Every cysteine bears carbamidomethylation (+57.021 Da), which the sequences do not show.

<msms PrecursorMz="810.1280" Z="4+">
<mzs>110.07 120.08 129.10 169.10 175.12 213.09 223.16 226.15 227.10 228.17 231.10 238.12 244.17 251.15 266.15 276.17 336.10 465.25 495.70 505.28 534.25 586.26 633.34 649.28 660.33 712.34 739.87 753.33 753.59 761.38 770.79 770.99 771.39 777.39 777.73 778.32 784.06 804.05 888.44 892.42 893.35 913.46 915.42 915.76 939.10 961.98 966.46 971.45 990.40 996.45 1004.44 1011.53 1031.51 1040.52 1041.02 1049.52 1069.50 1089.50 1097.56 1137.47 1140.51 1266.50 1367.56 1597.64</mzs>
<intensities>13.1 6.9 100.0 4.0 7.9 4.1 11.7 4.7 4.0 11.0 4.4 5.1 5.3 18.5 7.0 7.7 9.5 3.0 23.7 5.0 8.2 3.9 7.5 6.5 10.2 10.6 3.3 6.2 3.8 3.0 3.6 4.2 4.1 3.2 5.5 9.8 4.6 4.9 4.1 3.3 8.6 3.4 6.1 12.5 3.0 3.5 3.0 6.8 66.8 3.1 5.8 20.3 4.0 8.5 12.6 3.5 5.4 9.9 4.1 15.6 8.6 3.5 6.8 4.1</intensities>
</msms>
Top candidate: VKPAS(ph)PVAQPKEEAKTETEFPDEDEETR
ID confidence: good, 95%
Molecular formula: C135H214N35O55P | Matched intensity: 37% | Backbone bonds with an ion: 14 of 27 | Source protein: RNA-binding protein 33 (RBM33, Q96EV2) | Organism: Homo sapiens | Residues whose order the peaks leave open: V1-K2, P3-S5, P6-Q9, P10-K15, T16-E17
Fragment annotation: {"y1": 175.12, "y2": 276.17, "y4": 534.25, "y5": 649.28, "y6": 778.32, "y7": 893.35, "y8": 990.40, "y8(2+)": 495.70, "y9": 1137.47, "y10": 1266.50, "y11": 1367.56, "y13": 1597.64, "y19(2+)": 1140.51, "y23(3+)": 892.42, "y26(4+)": 753.33, "b2": 228.17, "internal PAS(ph)": 336.10, "immonium F": 120.08, "y26(4+) iso1": 753.59}

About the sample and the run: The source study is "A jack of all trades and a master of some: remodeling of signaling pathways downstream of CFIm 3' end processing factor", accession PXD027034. Sample from Homo sapiens. Sample details: material: cultured cells (cell line). MS/MS acquired on Q Exactive HF.